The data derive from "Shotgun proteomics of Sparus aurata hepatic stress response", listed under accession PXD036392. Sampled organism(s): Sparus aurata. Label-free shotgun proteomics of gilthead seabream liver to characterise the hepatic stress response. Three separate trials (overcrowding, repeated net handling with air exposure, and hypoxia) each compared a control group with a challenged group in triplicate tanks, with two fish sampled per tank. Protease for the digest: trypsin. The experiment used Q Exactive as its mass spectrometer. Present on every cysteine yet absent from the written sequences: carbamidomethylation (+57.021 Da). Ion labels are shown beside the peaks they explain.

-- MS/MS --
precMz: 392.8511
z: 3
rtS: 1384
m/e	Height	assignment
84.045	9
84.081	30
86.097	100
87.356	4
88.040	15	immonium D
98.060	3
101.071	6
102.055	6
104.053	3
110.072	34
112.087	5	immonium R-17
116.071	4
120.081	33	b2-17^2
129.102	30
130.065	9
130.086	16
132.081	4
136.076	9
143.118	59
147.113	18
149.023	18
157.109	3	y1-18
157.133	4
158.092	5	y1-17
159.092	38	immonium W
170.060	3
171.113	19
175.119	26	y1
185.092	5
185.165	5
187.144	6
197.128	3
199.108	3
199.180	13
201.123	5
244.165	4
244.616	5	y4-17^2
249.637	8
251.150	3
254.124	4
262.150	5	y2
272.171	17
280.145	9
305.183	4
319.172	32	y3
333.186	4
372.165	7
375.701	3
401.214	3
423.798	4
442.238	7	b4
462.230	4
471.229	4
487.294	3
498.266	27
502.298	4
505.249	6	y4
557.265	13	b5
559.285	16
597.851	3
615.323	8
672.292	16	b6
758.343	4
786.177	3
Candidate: RVADDDWGSR (very strong)
Modified residues: none
Molecular formula: C48H73N17O18
Precursor mass error: -0.4 ppm
Backbone bonds with an ion: 6 of 9
Species: Sparus aurata
Measured neutral mass: 1175.531 Da
Stretches of unproven order: R1-D4